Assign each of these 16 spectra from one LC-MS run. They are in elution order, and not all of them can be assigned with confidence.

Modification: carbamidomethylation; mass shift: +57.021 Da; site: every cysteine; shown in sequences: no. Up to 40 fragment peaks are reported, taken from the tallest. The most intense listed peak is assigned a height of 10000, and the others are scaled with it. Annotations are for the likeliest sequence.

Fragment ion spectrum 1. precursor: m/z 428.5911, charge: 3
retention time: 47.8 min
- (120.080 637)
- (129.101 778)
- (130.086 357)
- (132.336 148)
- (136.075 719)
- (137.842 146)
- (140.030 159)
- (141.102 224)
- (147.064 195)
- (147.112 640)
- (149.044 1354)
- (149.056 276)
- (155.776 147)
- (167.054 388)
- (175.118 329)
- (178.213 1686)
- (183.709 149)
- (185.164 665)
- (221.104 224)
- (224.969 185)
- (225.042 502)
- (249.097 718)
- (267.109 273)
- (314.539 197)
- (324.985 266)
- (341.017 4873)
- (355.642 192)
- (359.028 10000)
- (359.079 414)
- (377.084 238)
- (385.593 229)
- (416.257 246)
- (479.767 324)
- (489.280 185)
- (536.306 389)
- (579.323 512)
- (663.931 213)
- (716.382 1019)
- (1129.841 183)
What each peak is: 716.38 (y5) | 136.08 (imm Y) | 185.16 (a2) | 579.32 (y4) | 536.31 (y7(2+)) | 175.12 (y1) | 479.77 (y6(2+)) | 416.26 (y3)
Match: LVLK(gg)HYLQR (confidence 90%)

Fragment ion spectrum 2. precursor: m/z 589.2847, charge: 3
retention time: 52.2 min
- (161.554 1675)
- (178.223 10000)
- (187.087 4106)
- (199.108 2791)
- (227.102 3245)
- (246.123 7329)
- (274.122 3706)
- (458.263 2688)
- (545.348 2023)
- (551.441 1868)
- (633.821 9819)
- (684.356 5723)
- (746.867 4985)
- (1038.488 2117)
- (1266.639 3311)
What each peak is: 633.82 (y10(2+)) | 246.12 (a2) | 684.36 (y6) | 746.87 (y12(2+)) | 274.12 (b2) | 1266.64 (y10) | 227.10 (internal PE) | 199.11 (internal PE-CO) | 458.26 (y4)
Match: SWPEPDQK(gg)PEPVDK (confidence 90%)

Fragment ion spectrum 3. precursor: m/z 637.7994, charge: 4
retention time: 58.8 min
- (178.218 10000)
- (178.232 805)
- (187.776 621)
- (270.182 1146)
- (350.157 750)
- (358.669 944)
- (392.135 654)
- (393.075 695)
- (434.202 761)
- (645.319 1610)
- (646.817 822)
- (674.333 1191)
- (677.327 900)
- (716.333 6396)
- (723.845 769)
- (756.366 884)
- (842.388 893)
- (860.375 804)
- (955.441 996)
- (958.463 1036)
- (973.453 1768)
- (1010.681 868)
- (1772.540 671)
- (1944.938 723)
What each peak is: 716.33 (y7) | 973.45 (b8) | 674.33 (y11(2+)) | 958.46 (y8) | 955.44 (b8-H2O) | 358.67 (y7(2+)) | 434.20 (y4) | 350.16 (y7-NH3(2+))
Match: ICANHYITPMM(ox)ELK(gg)PNAGSDR (confidence 45%); alternatively ICANHYITPM(ox)MELK(gg)PNAGSDR (confidence 40%)
Too few site-determining ions to place the modification firmly.

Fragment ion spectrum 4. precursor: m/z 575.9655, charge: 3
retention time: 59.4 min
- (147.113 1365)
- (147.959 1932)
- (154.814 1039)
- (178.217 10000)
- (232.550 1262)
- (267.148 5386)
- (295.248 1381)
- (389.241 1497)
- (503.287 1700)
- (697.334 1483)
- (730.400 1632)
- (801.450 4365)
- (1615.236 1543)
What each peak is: 267.15 (a2) | 801.45 (y7) | 503.29 (y4) | 389.24 (y3) | 147.11 (y1)
Match: FFETSAK(gg)ANINIEK (confidence 90%)

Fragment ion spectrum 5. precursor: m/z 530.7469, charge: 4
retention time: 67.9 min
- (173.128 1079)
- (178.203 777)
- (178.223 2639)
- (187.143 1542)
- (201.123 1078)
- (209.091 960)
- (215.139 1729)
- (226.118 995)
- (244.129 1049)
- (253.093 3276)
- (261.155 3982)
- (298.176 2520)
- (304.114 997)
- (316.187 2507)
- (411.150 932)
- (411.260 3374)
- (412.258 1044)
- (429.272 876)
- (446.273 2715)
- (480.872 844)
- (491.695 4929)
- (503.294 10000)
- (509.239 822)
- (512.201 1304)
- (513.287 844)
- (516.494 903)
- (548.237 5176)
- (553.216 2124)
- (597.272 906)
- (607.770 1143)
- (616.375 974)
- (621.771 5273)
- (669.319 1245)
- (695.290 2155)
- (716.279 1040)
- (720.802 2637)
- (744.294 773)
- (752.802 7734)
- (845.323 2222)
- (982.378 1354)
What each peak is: 503.29 (y3) | 752.80 (b11(2+)) | 621.77 (b9(2+)) | 548.24 (b8(2+)) | 491.70 (b7(2+)) | 261.16 (y2) | 253.09 (b2) | 845.32 (b6) | 695.29 (b10(2+)) | 553.22 (b4) | 982.38 (b7) | 244.13 (y2-NH3) | 716.28 (b5) | 616.38 (y4) | 744.29 (b11-NH3(2+))
Match: HDWNYEHLFM(ox)DIK(gg)NK (confidence 99%)

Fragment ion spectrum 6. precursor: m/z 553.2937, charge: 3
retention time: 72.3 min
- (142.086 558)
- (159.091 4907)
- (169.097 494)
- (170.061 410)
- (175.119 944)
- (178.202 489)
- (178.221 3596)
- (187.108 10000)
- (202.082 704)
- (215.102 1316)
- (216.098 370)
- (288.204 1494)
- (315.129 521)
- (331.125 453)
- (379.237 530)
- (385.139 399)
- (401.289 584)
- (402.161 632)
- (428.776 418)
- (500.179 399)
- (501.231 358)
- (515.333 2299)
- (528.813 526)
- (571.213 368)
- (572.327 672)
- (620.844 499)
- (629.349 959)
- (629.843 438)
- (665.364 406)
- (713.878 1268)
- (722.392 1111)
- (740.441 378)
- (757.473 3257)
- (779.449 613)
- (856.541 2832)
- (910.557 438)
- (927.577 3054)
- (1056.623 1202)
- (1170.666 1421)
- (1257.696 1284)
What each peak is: 187.11 (a2) | 159.09 (imm W) | 757.47 (y5) | 927.58 (y7) | 856.54 (y6) | 515.33 (y4) | 288.20 (y2) | 1170.67 (y9) | 215.10 (b2) | 1257.70 (y10) | 713.88 (y11-NH3(2+)) | 1056.62 (y8) | 722.39 (y11(2+)) | 629.35 (y10(2+)) | 175.12 (y1) | 202.08 (internal SN) | 402.16 (internal SNEA) | 401.29 (y3) | 379.24 (y5(2+)) | 528.81 (y8(2+)) | 315.13 (internal NEA) | 620.84 (y10-NH3(2+)) | 331.13 (internal SNE) | 910.56 (y7-NH3) | 428.78 (y6(2+)) | 740.44 (y5-NH3)
Match: DVWSNEAVK(gg)NIIR (confidence 99%)

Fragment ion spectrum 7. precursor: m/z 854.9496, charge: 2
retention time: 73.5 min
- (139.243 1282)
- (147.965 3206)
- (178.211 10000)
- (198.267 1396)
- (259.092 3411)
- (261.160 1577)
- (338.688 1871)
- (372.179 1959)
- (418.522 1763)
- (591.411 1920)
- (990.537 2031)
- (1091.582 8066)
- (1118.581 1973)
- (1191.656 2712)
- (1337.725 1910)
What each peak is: 1091.58 (y8) | 259.09 (b2) | 990.54 (y7) | 372.18 (b3) | 1337.73 (y10)
Match: EELFVTSK(gg)LWNTK (confidence 75%); alternatively EELFVTSKLWNTK(gg) (confidence 15%)
Too few site-determining ions to place the modification firmly.

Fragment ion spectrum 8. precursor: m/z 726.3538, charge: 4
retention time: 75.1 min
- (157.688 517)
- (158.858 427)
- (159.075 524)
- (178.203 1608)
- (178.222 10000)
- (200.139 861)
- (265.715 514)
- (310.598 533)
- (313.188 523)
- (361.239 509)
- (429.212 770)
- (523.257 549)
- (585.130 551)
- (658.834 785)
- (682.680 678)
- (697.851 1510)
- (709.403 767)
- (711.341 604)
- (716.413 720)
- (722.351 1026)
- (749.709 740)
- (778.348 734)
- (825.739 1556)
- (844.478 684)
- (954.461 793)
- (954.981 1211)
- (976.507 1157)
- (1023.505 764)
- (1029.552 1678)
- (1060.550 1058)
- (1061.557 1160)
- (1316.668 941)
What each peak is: 1061.56 (y9 M+1) | 1060.55 (y9) | 954.46 (y17(2+)) | 429.21 (b3) | 716.41 (y6) | 844.48 (y7) | 159.08 (a2)
Match: DAK(gg)ACVVHGSDLKDMTSEQLDDILK (confidence 55%); alternatively other (confidence 45%)

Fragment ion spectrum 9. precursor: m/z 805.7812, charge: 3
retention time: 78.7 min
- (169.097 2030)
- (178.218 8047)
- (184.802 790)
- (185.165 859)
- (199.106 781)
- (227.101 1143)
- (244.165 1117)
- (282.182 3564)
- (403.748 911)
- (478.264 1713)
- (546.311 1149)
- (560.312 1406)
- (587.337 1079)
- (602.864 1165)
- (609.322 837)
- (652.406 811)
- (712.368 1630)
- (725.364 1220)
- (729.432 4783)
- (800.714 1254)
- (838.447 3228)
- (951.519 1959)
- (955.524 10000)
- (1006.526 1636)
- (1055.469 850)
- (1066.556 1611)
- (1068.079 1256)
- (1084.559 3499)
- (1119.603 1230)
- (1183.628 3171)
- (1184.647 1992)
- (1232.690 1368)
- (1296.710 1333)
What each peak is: 955.52 (y9) | 729.43 (y7) | 282.18 (b3) | 1084.56 (y10) | 1183.63 (y11) | 169.10 (b2) | 478.26 (y9(2+)) | 1006.53 (b8) | 1066.56 (y10-H2O) | 560.31 (b9(2+)) | 1232.69 (b10) | 1296.71 (y12) | 1119.60 (b9) | 227.10 (internal EP) | 244.17 (y2) | 199.11 (internal EP-CO)
Match: APIPQK(gg)QEILVEPEPLFGAPK (confidence 90%)

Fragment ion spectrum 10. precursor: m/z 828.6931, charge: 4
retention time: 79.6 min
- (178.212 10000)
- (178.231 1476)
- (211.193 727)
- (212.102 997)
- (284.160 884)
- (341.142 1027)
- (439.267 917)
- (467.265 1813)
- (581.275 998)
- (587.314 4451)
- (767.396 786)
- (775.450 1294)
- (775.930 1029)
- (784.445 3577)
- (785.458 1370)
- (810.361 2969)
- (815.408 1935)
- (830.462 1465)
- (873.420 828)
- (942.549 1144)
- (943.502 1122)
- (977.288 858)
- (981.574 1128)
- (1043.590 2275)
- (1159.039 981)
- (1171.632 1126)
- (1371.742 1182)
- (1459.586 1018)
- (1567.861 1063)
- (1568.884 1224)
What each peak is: 587.31 (y5) | 784.45 (y13(2+)) | 1043.59 (y8) | 467.27 (b6) | 775.45 (y13-H2O(2+)) | 1371.74 (y11) | 942.55 (y7) | 1171.63 (y9) | 1567.86 (y13) | 775.93 (y13-NH3(2+)) | 439.27 (a6) | 284.16 (internal SVP)
Match: AGAGPLPSSESKYEIASVPVSLQTLK(gg)PVTDR (confidence 60%); alternatively other (confidence 40%)

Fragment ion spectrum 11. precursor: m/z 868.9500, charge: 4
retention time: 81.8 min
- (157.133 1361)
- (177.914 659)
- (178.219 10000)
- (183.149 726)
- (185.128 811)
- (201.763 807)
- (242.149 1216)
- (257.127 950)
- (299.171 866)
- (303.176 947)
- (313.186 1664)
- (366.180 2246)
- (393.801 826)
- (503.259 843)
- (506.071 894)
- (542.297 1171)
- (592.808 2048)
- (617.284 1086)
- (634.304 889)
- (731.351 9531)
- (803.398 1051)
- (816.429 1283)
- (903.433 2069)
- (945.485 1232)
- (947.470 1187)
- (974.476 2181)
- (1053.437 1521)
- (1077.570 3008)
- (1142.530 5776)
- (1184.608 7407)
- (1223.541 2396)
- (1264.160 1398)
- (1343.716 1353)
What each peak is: 731.35 (y6) | 1184.61 (y11) | 366.18 (y6(2+)) | 974.48 (y9) | 903.43 (y8) | 592.81 (y11(2+)) | 313.19 (b3) | 157.13 (a2) | 242.15 (internal LQ) | 947.47 (b8) | 257.13 (internal QQ) | 303.18 (y2) | 634.30 (y5) | 503.26 (y4) | 185.13 (b2)
Match: ALQQYTLEPSEKPFDLK(gg)SVPLATAPMAEQR (confidence 55%); alternatively ALQQYTLEPSEK(gg)PFDLKSVPLATAPMAEQR (confidence 35%)
Too few site-determining ions to place the modification firmly.

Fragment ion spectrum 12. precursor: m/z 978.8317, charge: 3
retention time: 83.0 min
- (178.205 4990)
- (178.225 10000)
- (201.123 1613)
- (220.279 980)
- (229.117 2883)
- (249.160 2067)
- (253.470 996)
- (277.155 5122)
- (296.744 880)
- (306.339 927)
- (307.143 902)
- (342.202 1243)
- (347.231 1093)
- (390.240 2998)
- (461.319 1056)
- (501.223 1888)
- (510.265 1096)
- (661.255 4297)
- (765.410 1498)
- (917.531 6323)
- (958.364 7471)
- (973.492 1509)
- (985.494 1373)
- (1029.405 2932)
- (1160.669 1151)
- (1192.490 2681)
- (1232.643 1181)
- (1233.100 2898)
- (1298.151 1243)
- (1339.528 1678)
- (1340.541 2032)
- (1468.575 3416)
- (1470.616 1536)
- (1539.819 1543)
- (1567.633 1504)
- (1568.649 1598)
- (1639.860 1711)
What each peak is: 917.53 (y9) | 1233.10 (y20(2+)) | 229.12 (b2) | 1639.86 (y14) | 201.12 (a2) | 342.20 (b3) | 347.23 (y3)
Match: EVIKPYDWTYTTDYK(gg)GTLLGESLK (confidence 85%); alternatively other (confidence 15%)

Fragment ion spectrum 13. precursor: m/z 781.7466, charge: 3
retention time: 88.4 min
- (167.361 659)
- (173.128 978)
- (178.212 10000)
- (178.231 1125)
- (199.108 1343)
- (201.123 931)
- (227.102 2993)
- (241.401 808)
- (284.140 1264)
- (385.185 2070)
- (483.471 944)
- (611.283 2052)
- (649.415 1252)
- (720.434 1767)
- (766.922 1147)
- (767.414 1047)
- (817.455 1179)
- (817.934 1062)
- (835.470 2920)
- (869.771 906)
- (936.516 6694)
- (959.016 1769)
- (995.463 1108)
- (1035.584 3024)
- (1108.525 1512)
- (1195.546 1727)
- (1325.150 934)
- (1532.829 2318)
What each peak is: 936.52 (y7) | 1035.58 (y8) | 227.10 (internal PE) | 835.47 (y6) | 1532.83 (y13) | 385.19 (internal PWT) | 611.28 (internal PEPWT) | 959.02 (y16(2+)) | 720.43 (y5) | 1195.55 (b11) | 199.11 (internal TP) | 284.14 (internal PW) | 649.42 (y4) | 817.46 (y14(2+)) | 766.92 (y13(2+)) | 173.13 (a2) | 201.12 (b2)
Match: LSPEPWTPETGLVTDAFK(gg)LK (confidence 98%)

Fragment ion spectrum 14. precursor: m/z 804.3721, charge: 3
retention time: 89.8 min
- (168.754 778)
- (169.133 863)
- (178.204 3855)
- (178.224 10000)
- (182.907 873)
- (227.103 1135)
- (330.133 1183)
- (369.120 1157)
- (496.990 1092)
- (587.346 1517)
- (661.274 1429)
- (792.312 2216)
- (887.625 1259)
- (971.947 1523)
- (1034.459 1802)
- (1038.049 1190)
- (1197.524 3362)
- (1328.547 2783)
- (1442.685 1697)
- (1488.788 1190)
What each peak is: 1197.52 (y7) | 1328.55 (y8) | 792.31 (y5) | 1034.46 (y6) | 661.27 (y4)
Match: EGSPVLLNCLMYK(gg)MCYYR (confidence 90%)

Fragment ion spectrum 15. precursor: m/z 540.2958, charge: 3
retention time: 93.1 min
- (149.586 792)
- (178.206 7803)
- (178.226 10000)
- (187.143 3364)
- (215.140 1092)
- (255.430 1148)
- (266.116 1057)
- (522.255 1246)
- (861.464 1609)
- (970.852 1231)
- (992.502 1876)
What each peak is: 187.14 (a2) | 992.50 (y7) | 861.46 (y6) | 215.14 (b2)
Match: TLADIIMEK(gg)LTEK (confidence 85%); alternatively other (confidence 15%)

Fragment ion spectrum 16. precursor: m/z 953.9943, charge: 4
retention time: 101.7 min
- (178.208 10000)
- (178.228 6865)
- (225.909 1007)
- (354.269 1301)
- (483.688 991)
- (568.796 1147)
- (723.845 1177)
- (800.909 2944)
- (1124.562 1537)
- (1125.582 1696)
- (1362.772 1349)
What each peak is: 800.91 (y16(2+)) | 1124.56 (y11) | 1362.77 (b13)
Match: TLLEGPDPAELLLMGSYLGK(gg)PGPPQPAAAPEGQDLR (confidence 60%); alternatively other (confidence 40%)

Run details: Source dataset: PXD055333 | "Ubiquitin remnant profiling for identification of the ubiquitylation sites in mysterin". The sample was obtained from Homo sapiens. Proteins were cut into peptides with trypsin. Fragmentation: HCD; instrument: Orbitrap Fusion Lumos.